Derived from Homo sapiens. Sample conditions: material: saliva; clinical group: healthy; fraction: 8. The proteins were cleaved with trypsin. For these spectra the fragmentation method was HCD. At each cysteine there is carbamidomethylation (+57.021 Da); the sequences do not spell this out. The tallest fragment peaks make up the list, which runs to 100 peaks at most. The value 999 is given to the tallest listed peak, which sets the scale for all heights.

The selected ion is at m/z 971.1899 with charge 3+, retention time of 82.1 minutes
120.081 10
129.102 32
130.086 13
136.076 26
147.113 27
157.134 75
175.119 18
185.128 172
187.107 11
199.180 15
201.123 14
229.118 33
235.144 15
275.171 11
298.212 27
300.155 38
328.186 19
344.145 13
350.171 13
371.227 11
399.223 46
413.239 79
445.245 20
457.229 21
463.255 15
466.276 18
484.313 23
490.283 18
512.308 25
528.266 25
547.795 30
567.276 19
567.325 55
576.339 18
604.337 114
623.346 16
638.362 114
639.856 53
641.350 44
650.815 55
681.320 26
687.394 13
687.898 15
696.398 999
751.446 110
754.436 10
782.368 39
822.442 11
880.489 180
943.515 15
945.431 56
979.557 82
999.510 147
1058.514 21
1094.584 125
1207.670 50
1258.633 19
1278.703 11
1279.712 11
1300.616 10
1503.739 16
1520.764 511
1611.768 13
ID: LLREYQ(deam)ELMNTKLALDVEIATYRK (prob. 0.45); LLREYQELMN(deam)TKLALDVEIATYRK (prob. 0.40)
The site of the modification is ambiguous.
Source protein: Keratin, type II cytoskeletal 5 (KRT5, P13647); Position in protein: 449-472; Protein's organism: Homo sapiens; Observed mass: 2910.548 Da
Peaks accounted for under the best match: 147.113: y1 | 466.276: y3 | 567.325: y4 | 638.362: y5 | 751.446: y6 | 880.489: y7 | 979.557: y8 | 490.283: y8++ | 1094.584: y9 | 547.795: y9++ | 1207.670: y10 | 604.337: y10++ | 1278.703: y11 | 639.856: y11++ | 696.398: y12++ | 1520.764: b12 | 129.102: y1-H2O | 130.086: y1-NH3 | 687.394: y12-H2O++ | 1503.739: b12-NH3 | 199.180: a2 | 157.134: internal LA-CO | 185.128: internal LA | 201.123: internal LD-CO | 229.118: internal LD | 298.212: internal LAL | 300.155: internal ALD | 328.186: internal LDV | 344.145: internal DVE | 399.223: internal ALDV | 413.239: internal LALD | 457.229: internal LDVE | 136.076: imm(Y) | 687.898: y12-H2O++ iso1 | 1279.712: y11 iso1